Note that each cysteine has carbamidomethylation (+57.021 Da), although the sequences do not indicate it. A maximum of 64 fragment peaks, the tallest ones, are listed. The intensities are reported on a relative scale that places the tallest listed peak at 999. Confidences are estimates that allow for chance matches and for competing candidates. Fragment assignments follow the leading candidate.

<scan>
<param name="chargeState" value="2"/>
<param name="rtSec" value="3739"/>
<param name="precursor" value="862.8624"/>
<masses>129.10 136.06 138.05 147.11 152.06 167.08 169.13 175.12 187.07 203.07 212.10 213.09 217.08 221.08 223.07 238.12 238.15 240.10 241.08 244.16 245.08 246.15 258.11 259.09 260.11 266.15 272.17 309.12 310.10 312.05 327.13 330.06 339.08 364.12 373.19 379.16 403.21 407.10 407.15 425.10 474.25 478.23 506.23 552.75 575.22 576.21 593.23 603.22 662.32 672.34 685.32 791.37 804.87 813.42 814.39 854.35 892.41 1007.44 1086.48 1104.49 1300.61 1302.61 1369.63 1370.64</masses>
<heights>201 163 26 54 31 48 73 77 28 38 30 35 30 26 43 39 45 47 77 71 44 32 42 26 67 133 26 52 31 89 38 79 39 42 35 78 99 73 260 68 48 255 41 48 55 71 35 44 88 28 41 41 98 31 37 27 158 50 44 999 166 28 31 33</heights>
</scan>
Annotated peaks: 175.12 = y1 | 213.09 = int PD | 217.08 = int DT | 240.10 = b2-H2O | 241.08 = b2-NH3 | 258.11 = b2 | 327.13 = b3-H3PO4 | 364.12 = int S(ph)PV | 403.21 = y3 | 407.10 = b3-H2O | 425.10 = b3 | 474.25 = y4 | 552.75 = y10++ | 603.22 = b5-H2O | 662.32 = y6 | 685.32 = y13-H3PO4++ | 791.37 = y7 | 854.35 = prec-NH3++ | 892.41 = y8 | 1007.44 = y9 | 1086.48 = y10-H2O | 1104.49 = y10 | 1300.61 = y12 | 1369.63 = y13-H3PO4 | 1370.64 = y13-H3PO4 iso1
Proposed peptide: QES(ph)PVPDTESTAPMR (very high)
PTMs: phosphorylation on S3
Formula: C67H110N19O30PS
Calculated monoisotopic mass: 1723.7124 Da
Mass error: -1.3 ppm
Backbone bonds with an ion: 10 of 14
Measured neutral mass: 1723.710 Da
Termini: one end was not made by the enzyme
Residues whose order the peaks leave open: Q1-E2, P4-V5, S10-T11, P13-M14

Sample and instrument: The study's record names Macaca mulatta and Rattus norvegicus. The peptides come from proteins digested with trypsin. The instrument in this experiment was Q Exactive.